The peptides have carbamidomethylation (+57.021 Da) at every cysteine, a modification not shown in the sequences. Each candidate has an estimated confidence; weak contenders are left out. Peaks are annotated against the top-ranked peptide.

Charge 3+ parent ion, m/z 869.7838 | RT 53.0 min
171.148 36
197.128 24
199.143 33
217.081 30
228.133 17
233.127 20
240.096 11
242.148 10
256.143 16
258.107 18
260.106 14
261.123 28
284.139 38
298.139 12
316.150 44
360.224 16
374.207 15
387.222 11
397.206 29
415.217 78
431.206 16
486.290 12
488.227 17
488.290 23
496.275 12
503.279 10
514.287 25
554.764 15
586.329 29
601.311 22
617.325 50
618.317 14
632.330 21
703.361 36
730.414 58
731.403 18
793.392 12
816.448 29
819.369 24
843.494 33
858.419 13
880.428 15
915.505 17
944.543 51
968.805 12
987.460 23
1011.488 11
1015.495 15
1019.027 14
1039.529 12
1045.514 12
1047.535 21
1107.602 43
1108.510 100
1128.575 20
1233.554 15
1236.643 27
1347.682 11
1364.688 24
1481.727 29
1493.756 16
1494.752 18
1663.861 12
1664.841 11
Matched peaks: 171.148 (a2) | 199.143 (b2) | 298.139 (VSE-H2O internal) | 316.150 (VSE internal) | 360.224 (y3) | 387.222 (a4) | 397.206 (b4-H2O) | 415.217 (b4) | 431.206 (PWF internal) | 486.290 (a5) | 488.227 (PWFG internal) | 488.290 (y4) | 496.275 (b5-H2O) | 514.287 (b5) | 601.311 (PWFGI internal) | 617.325 (y5) | 730.414 (y6) | 843.494 (y7) | 944.543 (y8) | 1047.535 (y17++) | 1107.602 (y9) | 1236.643 (y10) | 1347.682 (y11-NH3) | 1364.688 (y11) | 1493.756 (y12) | 1494.752 (y12 13C) | 1663.861 (y14)
Putative peptide: VVSEVPWFGIEQEYTLLQ(deam)QNVK (probable) or VVSEVPWFGIEQEYTLLQQ(deam)NVK (unlikely)
The site of the modification is ambiguous.
Mods: deamidation on Q18
Theoretical neutral mass: 2606.3268 Da
Error: +1.1 ppm
Intensity explained: 50%
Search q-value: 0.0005
Precursor neutral mass: 2606.330 Da
Order not shown by the fragments: S3-E4, P6-F8, G9-I10, N20-K22

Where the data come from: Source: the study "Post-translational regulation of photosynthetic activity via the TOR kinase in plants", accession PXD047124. The sample under study is from Nicotiana benthamiana. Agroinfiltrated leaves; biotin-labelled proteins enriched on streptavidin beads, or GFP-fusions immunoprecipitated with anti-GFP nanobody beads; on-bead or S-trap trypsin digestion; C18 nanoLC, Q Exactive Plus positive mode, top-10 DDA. Sample details: material: leaf; treatment: vehicle (DMSO). enzyme=trypsin. Ion dissociation was performed by HCD.